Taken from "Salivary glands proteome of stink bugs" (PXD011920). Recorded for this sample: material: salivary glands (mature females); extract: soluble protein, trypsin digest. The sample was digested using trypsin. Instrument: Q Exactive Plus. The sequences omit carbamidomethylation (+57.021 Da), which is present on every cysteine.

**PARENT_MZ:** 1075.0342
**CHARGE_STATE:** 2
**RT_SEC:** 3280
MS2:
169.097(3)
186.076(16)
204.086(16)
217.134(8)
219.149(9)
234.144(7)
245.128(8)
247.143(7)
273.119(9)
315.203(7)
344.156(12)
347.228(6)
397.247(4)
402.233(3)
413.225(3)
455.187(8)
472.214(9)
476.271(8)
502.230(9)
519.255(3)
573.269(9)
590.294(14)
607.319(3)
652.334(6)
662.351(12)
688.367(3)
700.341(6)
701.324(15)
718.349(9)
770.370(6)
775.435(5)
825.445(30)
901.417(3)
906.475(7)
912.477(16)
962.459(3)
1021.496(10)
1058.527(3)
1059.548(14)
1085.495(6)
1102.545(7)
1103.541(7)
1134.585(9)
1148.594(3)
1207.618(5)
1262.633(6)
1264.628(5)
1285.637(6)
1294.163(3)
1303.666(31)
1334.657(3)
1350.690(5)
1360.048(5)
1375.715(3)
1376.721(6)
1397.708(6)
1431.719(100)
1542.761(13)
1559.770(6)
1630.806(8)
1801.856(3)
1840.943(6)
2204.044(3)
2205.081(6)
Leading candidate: FVTGNAQPAEIDMLWELSK (high, 99%)
Mods: none; Formula: C97H149N23O30S; Monoisotopic mass: 2148.0561 Da; Error: -1.1 ppm; Backbone bonds with an ion: 14 of 18; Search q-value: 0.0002; Measured neutral mass: 2148.054 Da; Residues the ladder does not order: F1-V2, G4-N5, A9-E10, S18-K19
Peaks accounted for:
y2	234.144
y3	347.228
y4	476.271
y5	662.351
y6	775.435
y7	906.475
y8	1021.496
y9	1134.585
y11	1334.657
y12	1431.719
y13	1559.770
y14	1630.806
y16	1801.856
b2	247.143
b5	519.255
b6	590.294
b7	718.349
y13-NH3	1542.761
b5-NH3	502.230
b6-NH3	573.269
b7-H2O	700.341
b7-NH3	701.324
a2	219.149
int PA	169.097
int TGN	273.119
int TGNA	344.156